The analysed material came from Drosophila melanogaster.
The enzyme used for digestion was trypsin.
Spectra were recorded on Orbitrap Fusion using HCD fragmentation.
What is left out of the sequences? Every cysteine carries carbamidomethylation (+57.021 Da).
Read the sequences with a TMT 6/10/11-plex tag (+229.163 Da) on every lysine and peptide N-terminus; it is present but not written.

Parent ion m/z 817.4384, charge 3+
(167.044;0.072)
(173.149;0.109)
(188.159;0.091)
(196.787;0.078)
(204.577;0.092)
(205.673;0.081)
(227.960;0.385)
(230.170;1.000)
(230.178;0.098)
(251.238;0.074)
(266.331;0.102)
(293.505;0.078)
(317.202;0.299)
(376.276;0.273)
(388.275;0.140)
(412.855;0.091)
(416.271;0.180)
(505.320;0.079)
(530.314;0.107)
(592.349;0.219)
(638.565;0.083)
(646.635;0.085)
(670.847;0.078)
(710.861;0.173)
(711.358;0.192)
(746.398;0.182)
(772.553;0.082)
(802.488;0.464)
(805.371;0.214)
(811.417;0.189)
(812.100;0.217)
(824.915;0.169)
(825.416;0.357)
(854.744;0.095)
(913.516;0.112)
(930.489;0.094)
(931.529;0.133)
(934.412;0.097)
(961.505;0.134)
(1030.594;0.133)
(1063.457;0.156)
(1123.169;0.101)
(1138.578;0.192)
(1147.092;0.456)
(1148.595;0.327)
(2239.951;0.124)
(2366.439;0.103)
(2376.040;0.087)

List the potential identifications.
- SVNCDEEKVEPLSEK 99%

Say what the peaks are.
230.170,intact tag
802.488,y5
317.202,b1
376.276,y1
592.349,y3
805.371,b5
711.358,b8++ 13C
416.271,b2
710.861,b8++
824.915,b10++
1063.457,b7
388.275,a2
931.529,y6
1030.594,y7
913.516,y6-H2O
530.314,b3
934.412,b6
505.320,y2